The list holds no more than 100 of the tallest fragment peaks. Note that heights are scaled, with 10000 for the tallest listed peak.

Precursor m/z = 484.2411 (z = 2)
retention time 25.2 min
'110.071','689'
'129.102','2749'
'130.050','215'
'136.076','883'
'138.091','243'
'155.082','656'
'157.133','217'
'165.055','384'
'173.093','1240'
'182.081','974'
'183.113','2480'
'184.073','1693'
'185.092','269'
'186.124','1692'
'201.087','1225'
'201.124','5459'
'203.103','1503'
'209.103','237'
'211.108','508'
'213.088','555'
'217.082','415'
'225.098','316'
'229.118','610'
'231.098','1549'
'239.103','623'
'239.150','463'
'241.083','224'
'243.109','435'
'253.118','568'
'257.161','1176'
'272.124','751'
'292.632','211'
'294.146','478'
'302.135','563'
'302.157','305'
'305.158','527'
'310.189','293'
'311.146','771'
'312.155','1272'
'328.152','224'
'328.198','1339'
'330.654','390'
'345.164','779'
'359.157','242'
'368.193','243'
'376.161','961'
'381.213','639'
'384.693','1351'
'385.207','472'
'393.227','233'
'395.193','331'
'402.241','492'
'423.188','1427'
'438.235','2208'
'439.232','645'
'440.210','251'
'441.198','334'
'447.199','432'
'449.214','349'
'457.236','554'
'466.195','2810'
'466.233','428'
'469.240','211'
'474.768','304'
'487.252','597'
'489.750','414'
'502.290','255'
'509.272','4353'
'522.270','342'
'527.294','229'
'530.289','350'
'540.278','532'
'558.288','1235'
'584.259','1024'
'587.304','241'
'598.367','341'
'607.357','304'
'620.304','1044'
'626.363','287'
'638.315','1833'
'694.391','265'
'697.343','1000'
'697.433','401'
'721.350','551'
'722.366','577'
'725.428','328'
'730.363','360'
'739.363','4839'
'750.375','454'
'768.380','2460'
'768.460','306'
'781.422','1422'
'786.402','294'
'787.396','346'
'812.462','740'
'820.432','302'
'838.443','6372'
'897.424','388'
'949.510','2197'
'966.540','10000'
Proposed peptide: EVTEAGKAY - firm, 99%
Modifications: none
Chemical formula: C42H66N10O16
Calculated monoisotopic mass: 966.4658 Da
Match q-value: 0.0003
Source protein: Stalled ribosome sensor GCN1 (GCN1, Q92616)
Protein's organism: Homo sapiens
Measured neutral mass: 966.468 Da
Interpreted peaks:
mz,ion
182.081,y1 +Y
253.118,y2 +A
381.213,y3 +K
438.235,y4 +G
509.272,y5 +A
638.315,y6 +E
739.363,y7 +T
229.118,b2 +EV
786.402,b8
620.304,y6-H2O
311.146,y6-NH3++
721.350,y7-H2O
211.108,b2-H2O
312.155,b3-H2O
441.198,b4-H2O
201.124,a2
257.161,internal AGK
302.135,internal TEA
328.198,internal AGKA
359.157,internal TEAG
136.076,imm Y
Looks chimeric with: AEALHAHGY (2+, m/z 484.73): b2 201.087, y2 239.103, b3 272.124, y3 376.161, b4 385.207, y4 447.199, b5 522.270, y5 584.259, y6 697.343, b7 730.363, y7 768.380, y8 897.424

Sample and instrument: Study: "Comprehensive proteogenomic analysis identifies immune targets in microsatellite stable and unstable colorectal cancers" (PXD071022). Sample source (organism): Homo sapiens. Experimental condition: material: primary tumor tissue (large intestine); clinical group: colorectal adenocarcinoma; extract: HLA class I peptides (W6/32 immunoprecipitation). The peptides were not produced by a protease digestion step. Spectra were acquired on Orbitrap Ascend.